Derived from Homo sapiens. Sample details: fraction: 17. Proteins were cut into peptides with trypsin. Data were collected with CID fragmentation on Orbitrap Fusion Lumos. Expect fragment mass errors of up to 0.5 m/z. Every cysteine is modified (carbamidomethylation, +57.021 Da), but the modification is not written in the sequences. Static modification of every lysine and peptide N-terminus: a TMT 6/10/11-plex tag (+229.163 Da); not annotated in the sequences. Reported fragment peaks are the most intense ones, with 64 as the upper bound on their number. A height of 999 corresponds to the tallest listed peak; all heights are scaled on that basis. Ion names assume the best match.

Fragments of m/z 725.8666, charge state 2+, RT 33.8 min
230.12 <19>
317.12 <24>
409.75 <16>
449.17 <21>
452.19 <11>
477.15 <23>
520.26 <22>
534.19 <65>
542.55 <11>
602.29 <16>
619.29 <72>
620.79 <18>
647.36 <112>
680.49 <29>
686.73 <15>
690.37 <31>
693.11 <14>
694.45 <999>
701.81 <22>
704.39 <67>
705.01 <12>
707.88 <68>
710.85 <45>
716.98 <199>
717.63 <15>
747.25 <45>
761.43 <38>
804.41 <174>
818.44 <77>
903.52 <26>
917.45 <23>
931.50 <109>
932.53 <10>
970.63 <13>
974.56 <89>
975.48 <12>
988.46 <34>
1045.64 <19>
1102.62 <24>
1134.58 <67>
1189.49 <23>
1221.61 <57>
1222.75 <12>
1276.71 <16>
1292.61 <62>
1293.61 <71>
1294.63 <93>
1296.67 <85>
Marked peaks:
m/z 449.17: a2
m/z 477.15: b2
m/z 520.26: y6
m/z 534.19: b3
m/z 619.29: a4
m/z 647.36: b4
m/z 690.37: y8
m/z 704.39: b5
m/z 716.98: parent-H2O^2
m/z 747.25: y9
m/z 761.43: b6
m/z 804.41: y10
m/z 818.44: b7
m/z 903.52: a8
m/z 917.45: y11
m/z 931.50: b8
m/z 932.53: b8 isotope
m/z 974.56: y12
m/z 975.48: y12 isotope
m/z 988.46: b9
m/z 1045.64: b10
m/z 1102.62: b11
m/z 1134.58: y13
m/z 1189.49: b12
m/z 1276.71: b13
Rank 1: SCGIGGGIGGGSSR, confident
Chemical formula: C54[13C]4H100N19[15N]O21S; Monoisotopic mass: 1449.7197 Da; Matched intensity: 45%; Bonds covered: 13 of 13; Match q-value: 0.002; Residues the ladder does not order: none